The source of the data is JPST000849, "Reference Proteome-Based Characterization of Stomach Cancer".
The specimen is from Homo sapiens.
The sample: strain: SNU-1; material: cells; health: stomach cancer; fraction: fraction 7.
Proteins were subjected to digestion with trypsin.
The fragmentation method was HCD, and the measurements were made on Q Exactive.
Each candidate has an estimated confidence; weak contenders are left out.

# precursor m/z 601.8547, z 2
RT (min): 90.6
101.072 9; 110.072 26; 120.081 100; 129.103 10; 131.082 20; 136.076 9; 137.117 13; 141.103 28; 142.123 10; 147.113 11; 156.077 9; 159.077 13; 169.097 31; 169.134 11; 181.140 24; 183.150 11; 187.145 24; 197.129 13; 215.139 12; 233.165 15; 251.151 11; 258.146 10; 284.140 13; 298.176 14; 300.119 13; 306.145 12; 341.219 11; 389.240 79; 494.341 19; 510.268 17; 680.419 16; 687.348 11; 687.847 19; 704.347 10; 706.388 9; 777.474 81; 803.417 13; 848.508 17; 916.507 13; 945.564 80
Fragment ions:
181.14: y(1)
258.15: b(3)
389.24: y(6)++
494.34: y(4)
680.42: y(5)
777.47: y(6)
848.51: y(7)
945.56: y(8)
Leading candidate: SGLPAPWISLR[Label:13C(6)] - high
Chemical formula: C50[13C]6H89N15O14
Share of listed intensity explained: 38%
Source protein: IgG receptor FcRn large subunit p51 (FCGRT, P55899)
Residues: 326-336
Protein's organism: Homo sapiens
Neutral mass: 1201.695 Da